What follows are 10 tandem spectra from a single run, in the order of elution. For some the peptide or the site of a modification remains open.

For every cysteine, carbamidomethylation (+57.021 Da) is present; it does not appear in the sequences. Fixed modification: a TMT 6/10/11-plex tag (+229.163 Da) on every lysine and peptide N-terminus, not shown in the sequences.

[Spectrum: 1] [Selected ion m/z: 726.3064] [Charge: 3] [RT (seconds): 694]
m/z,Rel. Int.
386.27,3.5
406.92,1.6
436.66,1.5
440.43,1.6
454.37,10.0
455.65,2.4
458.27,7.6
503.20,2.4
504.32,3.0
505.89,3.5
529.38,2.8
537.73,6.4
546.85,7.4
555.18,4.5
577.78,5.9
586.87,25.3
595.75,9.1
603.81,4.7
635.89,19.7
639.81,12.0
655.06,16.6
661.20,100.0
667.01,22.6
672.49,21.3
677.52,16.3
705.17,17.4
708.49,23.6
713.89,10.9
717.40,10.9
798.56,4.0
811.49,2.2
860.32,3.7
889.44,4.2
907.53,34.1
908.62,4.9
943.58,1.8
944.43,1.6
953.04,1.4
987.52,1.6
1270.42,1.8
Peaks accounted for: 458.27 [y_4] | 907.53 [y_9] | 454.37 [y_9^2+] | 1270.42 [b_9] | 889.44 [y_9-H2O] | 798.56 [y_16-H3PO4^2+] | 386.27 [b_2-H3PO4] | 455.65 [b_7-H3PO4^2+] | 529.38 [b_8-H3PO4^2+] | 586.87 [b_9-H3PO4^2+] | 811.49 [b_14-H3PO4^2+] | 953.04 [b_17-H3PO4^2+] | 908.62 [y_9 M+1]
Match: SS(+79.97)GRSGS(+79.97)M(+15.99)DPSGAHPSVR, probability 25% or SS(+79.97)GRS(+79.97)GSM(+15.99)DPSGAHPSVR, probability 20% or S(+79.97)SGRSGS(+79.97)M(+15.99)DPSGAHPSVR, probability 20% or S(+79.97)SGRS(+79.97)GSM(+15.99)DPSGAHPSVR, probability 15% or other, probability 20%

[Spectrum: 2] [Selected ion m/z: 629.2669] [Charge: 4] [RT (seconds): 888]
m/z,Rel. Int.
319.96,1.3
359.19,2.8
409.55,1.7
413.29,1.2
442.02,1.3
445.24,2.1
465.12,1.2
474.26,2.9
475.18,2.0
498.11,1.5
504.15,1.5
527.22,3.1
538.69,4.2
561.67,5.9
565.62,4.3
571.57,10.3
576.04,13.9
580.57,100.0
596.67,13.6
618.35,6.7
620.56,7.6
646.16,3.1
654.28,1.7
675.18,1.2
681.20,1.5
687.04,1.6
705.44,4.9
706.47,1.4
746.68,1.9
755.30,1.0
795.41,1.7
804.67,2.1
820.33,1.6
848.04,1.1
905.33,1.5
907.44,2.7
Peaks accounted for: 359.19 [y_3 +ALR] | 474.26 [y_4 +D] | 618.35 [y_6 +GS] | 705.44 [y_7 +S] | 907.44 [y_9 +SD] | 804.67 [b_12^2+] | 596.67 [y_12-NH3^2+] | 576.04 [b_8-H3PO4^2+] | 571.57 [b_14-H3PO4^3+] | 706.47 [y_7 M+1]
Match: NS(+79.97)S(+79.97)RDSGRGDSVSDSGSDALR, probability 60% or NS(+79.97)SRDS(+79.97)GRGDSVSDSGSDALR, probability 15% or NSS(+79.97)RDS(+79.97)GRGDSVSDSGSDALR, probability 10% or NS(+79.97)SRDSGRGDS(+79.97)VSDSGSDALR, probability 5%

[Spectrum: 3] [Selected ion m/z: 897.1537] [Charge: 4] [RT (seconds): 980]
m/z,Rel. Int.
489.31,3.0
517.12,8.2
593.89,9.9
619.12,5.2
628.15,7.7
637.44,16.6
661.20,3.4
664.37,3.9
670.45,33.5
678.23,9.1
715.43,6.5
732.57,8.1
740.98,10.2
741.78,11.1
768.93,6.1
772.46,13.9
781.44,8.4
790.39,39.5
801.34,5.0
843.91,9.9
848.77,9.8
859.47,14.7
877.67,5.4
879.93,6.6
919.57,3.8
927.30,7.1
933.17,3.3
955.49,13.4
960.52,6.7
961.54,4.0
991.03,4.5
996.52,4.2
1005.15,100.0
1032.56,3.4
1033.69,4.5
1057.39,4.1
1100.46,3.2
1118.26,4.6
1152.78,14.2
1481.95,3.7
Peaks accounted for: 489.31 [y_4] | 715.43 [y_6 +PE] | 772.46 [y_7 +G] | 859.47 [y_8 +S] | 960.52 [y_9 +T] | 741.78 [y_13^2+] | 517.12 [b_7^2+] | 678.23 [b_10^2+ +GQH] | 637.44 [b_15^3+] | 670.45 [b_16^3+ +V] | 628.15 [y_12-H3PO4^2+] | 740.98 [y_14-H3PO4^2+] | 919.57 [y_17-H3PO4^2+] | 961.54 [y_9 M+1]
Match: RSSEEVDGQHPAQEEVPES(+79.97)PQTSGPEAENR, probability 95%
Mods: phosphorylation on S19
Backbone bonds with an ion: 10 of 29

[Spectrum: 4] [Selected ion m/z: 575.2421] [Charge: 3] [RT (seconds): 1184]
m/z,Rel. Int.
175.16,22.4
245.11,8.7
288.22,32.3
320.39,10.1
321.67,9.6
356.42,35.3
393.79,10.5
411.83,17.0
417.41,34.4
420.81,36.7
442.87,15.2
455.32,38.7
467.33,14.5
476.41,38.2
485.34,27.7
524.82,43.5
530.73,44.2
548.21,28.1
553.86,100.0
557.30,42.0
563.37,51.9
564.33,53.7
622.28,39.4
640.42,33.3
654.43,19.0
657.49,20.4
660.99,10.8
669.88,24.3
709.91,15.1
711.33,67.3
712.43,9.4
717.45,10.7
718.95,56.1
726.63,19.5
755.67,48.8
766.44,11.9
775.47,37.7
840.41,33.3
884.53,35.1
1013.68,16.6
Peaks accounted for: 175.16 [y_1 +R] | 288.22 [y_2 +L] | 417.41 [y_3 +E] | 564.33 [y_4 +M(+15.99)] | 711.33 [y_5 +M(+15.99)] | 356.42 [y_5^2+] | 840.41 [y_6 +E] | 420.81 [y_6^2+] | 485.34 [y_7^2+ +E] | 640.42 [b_4] | 884.53 [b_6 +DE] | 442.87 [b_6^2+] | 654.43 [b_9^2+ +EM(+15.99)M(+15.99)] | 718.95 [b_10^2+ +E] | 775.47 [b_11^2+ +L] | 411.83 [y_6-H2O^2+] | 455.32 [b_3-H3PO4] | 657.49 [b_5-H3PO4] | 393.79 [b_6-H3PO4^2+] | 669.88 [b_10-H3PO4^2+] | 709.91 [b_10-H2O^2+] | 726.63 [b_11-H3PO4^2+] | 766.44 [b_11-H2O^2+] | 712.43 [y_5 M+1]
Match: GS(+79.97)VSDEEM(+15.99)M(+15.99)ELR, probability 95%
Mods: phosphorylation on S2, oxidation on M8 and oxidation on M9
Backbone bonds with an ion: 8 of 11

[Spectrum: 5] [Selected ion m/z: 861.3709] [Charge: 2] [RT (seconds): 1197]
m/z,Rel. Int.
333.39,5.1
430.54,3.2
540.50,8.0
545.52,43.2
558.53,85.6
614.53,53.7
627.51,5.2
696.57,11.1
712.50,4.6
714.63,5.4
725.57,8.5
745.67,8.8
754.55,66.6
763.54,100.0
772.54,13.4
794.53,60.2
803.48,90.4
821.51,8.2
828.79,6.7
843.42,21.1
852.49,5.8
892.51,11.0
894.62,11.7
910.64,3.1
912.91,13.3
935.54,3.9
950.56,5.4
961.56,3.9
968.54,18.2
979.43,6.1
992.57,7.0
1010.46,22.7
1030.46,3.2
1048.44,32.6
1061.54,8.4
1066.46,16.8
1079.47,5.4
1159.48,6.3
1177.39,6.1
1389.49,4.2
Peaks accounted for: 333.39 [y_3 +GTR] | 558.53 [y_6 +PGA] | 725.57 [y_7 +S(+79.97)] | 1010.46 [y_10 +PTS] | 430.54 [b_2 +SL] | 545.52 [b_3 +D] | 712.50 [b_4 +S(+79.97)] | 910.64 [b_6 +PT] | 1389.49 [b_11] | 627.51 [y_7-H3PO4] | 714.63 [y_8-H3PO4] | 992.57 [y_10-H2O] | 1079.47 [y_11-H3PO4] | 1159.48 [y_11-H2O] | 614.53 [b_4-H3PO4] | 892.51 [b_6-H2O] | 979.43 [b_7-H2O] | 1066.46 [b_8-H3PO4] | 852.49 [precursor-H2O^2+]
Match: SLDS(+79.97)PTSS(+79.97)PGAGTR, probability 85% or SLDS(+79.97)PTS(+79.97)SPGAGTR, probability 10%
Mods: phosphorylation on S4 and phosphorylation on S8
Backbone bonds with an ion: 7 of 13

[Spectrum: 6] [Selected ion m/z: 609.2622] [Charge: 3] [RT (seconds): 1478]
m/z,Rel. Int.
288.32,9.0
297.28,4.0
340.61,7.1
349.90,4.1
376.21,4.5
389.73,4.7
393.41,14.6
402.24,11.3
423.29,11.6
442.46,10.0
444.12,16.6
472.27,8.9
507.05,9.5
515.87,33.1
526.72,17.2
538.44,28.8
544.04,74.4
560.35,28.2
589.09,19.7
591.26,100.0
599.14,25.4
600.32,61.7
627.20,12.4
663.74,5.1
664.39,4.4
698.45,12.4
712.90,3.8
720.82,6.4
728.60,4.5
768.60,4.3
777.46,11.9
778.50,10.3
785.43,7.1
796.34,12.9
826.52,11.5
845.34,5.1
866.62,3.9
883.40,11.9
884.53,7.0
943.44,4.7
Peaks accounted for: 288.32 [y_2 +LR] | 402.24 [y_3 +N] | 883.40 [y_7] | 442.46 [y_7^2+] | 515.87 [y_8^2+ +F] | 796.34 [b_6] | 943.44 [b_7 +F] | 472.27 [b_7^2+] | 712.90 [b_11^2+] | 785.43 [y_7-H3PO4] | 393.41 [y_7-H3PO4^2+] | 698.45 [b_6-H3PO4] | 423.29 [b_7-H3PO4^2+] | 599.14 [b_10-H3PO4^2+] | 663.74 [b_11-H3PO4^2+] | 720.82 [b_12-H3PO4^2+] | 777.46 [b_13-H3PO4^2+] | 826.52 [b_13^2+ or y_6] | 884.53 [y_7 M+1]
Match: S(+79.97)PSGSAFGS(+79.97)QENLR, probability 65% or SPS(+79.97)GSAFGS(+79.97)QENLR, probability 20%

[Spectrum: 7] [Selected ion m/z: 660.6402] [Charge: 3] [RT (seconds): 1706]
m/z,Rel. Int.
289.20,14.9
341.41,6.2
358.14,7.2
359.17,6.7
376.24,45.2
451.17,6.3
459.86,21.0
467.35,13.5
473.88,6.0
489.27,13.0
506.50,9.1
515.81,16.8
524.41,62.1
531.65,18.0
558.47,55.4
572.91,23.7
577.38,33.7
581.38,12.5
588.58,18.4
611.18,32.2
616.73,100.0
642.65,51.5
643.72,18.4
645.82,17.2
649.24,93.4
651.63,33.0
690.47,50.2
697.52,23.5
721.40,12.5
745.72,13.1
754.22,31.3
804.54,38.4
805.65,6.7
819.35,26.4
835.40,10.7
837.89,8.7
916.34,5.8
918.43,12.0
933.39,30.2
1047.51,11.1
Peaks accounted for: 289.20 [y_2 +NR] | 376.24 [y_3 +S] | 489.27 [y_4 +L] | 819.35 [y_6 +YS(+79.97)] | 933.39 [y_7 +N] | 467.35 [y_7^2+] | 531.65 [y_8^2+ +E] | 588.58 [y_9^2+ +N] | 645.82 [y_10^2+ +N] | 577.38 [b_3 +EFA] | 690.47 [b_4 +L] | 804.54 [b_5 +N] | 918.43 [b_6 +N] | 459.86 [b_6^2+] | 1047.51 [b_7 +E] | 524.41 [b_7^2+] | 581.38 [b_8^2+ +N] | 358.14 [y_3-H2O] | 721.40 [y_6-H3PO4] | 835.40 [y_7-H3PO4] | 916.34 [y_7-NH3] | 697.52 [b_10-H3PO4^2+] | 754.22 [b_11-H3PO4^2+] | 805.65 [b_5 M+1]
Match: EFALNNENYS(+79.97)LSNR, probability 98%
Mods: phosphorylation on S10
Backbone bonds with an ion: 9 of 13

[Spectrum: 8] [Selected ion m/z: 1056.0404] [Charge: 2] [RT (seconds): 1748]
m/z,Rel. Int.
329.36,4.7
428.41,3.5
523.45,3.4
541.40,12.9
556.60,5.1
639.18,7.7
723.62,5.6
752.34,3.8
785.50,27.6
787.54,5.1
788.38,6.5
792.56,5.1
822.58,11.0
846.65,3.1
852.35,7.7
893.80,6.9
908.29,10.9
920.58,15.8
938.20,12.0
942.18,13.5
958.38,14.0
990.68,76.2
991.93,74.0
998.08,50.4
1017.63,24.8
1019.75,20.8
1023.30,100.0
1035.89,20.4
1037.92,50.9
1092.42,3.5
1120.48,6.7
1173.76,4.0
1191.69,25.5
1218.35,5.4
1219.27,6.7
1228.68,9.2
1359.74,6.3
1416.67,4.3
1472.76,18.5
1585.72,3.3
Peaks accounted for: 639.18 [y_5] | 752.34 [y_6 +L] | 920.58 [y_8 +PA] | 991.93 [y_9 +A] | 329.36 [b_1 +V] | 428.41 [b_2 +V] | 556.60 [b_3 +Q] | 785.50 [b_5 +ND] | 1019.75 [b_7 +AY] | 1120.48 [b_8 +T] | 1191.69 [b_9 +A] | 1359.74 [b_11 +PA] | 1472.76 [b_12 +L] | 541.40 [y_5-H3PO4] | 822.58 [y_8-H3PO4] | 893.80 [y_9-H3PO4] | 1228.68 [y_12-H3PO4] | 1585.72 [y_15-H3PO4] | 1173.76 [b_9-H2O]
Match: VVQNDAYTAPALPSS(+79.97)IR, probability 50% or VVQNDAYTAPALPS(+79.97)SIR, probability 50%

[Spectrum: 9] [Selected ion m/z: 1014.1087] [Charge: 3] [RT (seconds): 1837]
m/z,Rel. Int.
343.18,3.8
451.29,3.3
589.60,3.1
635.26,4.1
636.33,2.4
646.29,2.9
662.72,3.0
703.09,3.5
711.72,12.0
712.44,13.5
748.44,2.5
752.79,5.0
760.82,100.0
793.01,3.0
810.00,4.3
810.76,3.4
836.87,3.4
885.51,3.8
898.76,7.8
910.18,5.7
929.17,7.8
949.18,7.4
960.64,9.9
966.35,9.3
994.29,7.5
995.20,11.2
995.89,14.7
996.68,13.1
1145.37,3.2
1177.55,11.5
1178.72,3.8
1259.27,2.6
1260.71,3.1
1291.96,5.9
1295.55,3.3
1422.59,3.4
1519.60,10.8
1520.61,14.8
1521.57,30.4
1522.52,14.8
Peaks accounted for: 635.26 [y_5] | 748.44 [y_6 +L] | 1177.55 [y_11] | 646.29 [y_12^2+ +N] | 1519.60 [y_14 +PM] | 1145.37 [b_8] | 1521.57 [b_11 +NYV] | 1295.55 [b_22^2+] | 662.72 [b_10-H3PO4^2+] | 1520.61 [b_12-H3PO4] | 960.64 [b_16-H3PO4^2+] | 711.72 [y_13^2+ or b_10^2+] | 760.82 [y_14^2+ or b_12-H3PO4^2+] | 1178.72 [y_11 M+1] | 1522.52 [b_11 M+1]
Match: SDSTNS(+79.97)EDNYVPMNPGSSTLLAM(+15.99)ER, probability 35% or SDS(+79.97)TNSEDNYVPMNPGSSTLLAM(+15.99)ER, probability 25% or S(+79.97)DSTNSEDNYVPMNPGSSTLLAM(+15.99)ER, probability 20% or SDST(+79.97)NSEDNYVPMNPGSSTLLAM(+15.99)ER, probability 10%

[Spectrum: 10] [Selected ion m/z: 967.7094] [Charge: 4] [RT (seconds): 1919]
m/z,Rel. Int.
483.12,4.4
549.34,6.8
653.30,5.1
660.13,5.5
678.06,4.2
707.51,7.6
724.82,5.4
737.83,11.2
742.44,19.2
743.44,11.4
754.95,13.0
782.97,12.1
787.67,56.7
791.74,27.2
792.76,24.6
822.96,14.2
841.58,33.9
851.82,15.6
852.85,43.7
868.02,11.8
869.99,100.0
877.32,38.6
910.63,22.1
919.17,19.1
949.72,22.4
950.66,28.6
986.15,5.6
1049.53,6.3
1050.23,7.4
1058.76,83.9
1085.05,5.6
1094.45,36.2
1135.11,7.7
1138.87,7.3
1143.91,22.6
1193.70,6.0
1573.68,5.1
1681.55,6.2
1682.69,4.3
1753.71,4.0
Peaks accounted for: 549.34 [y_4] | 707.51 [y_6 +SA] | 653.30 [y_12^2+] | 1573.68 [y_16] | 787.67 [y_16^2+] | 822.96 [y_17^2+ +A] | 1058.76 [y_22^2+] | 1094.45 [y_23^2+ +A] | 1143.91 [y_24^2+ +V] | 742.44 [b_13^2+] | 841.58 [b_15^2+ +VV] | 877.32 [b_16^2+ +A] | 1049.53 [y_22-H2O^2+] | 1085.05 [y_23-H2O^2+] | 483.12 [b_3-H3PO4]
Match: LAS(+79.97)PSGSTSSGLEVVAPEGTSAPGGGPGTLDDSATICR, probability 45% or LASPSGSTSS(+79.97)GLEVVAPEGTSAPGGGPGTLDDSATICR, probability 10% or LASPSGS(+79.97)TSSGLEVVAPEGTSAPGGGPGTLDDSATICR, probability 10% or LASPSGSTS(+79.97)SGLEVVAPEGTSAPGGGPGTLDDSATICR, probability 10% or other, probability 25%

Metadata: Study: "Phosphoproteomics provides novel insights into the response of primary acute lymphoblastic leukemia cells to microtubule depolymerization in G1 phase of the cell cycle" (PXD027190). Derived from Homo sapiens. Sample details: strain: ALL-5 primary acute lymphoblastic leukemia cells; material: cells (G1 phase, elutriated); health: acute lymphoblastic leukemia; medium: Iscove's Modified Dulbecco's Medium with supplements; extract: phosphopeptide enriched (TiO2 and Fe-NTA). The peptides result from digestion with trypsin. Acquired on Orbitrap Fusion Lumos. Low-resolution MS/MS; allow 0.5 m/z on fragment masses.